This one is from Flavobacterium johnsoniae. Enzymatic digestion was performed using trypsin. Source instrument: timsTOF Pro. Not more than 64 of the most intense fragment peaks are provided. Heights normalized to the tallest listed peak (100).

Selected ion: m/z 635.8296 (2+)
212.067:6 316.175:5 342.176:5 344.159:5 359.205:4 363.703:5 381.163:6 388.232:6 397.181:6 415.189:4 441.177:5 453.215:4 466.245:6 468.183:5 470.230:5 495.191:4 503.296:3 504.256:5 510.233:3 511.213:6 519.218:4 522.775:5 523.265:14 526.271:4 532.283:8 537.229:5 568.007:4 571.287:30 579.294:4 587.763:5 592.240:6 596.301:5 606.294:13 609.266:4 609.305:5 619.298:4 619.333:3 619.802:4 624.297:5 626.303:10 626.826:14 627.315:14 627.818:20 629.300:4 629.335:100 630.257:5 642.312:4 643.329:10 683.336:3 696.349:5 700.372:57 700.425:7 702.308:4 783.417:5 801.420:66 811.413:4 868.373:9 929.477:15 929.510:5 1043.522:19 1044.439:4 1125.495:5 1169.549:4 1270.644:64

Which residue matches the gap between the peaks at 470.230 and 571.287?
The separation is 101.057, consistent with threonine (T) at residue mass 101.048.

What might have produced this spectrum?
LNNQTAPSGNVR
ID confidence: very high

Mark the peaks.
388.23,y3
532.28,y5
629.34,y6
700.37,y7
801.42,y8
929.48,y9
1043.52,y10
579.29,y11++
342.18,b3
470.23,b4
571.29,b5
642.31,b6
783.42,y8-H2O
453.22,b4-NH3
626.83,precursor-H2O++
627.32,precursor-NH3++
1270.64,precursor
344.16,int NQT
627.82,precursor-NH3++ 13C

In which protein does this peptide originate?
Acriflavin resistance protein (BKM63_20960, A0A1J7BMF3), residues 209 to 220; the same sequence is also encoded elsewhere (other genes: 1).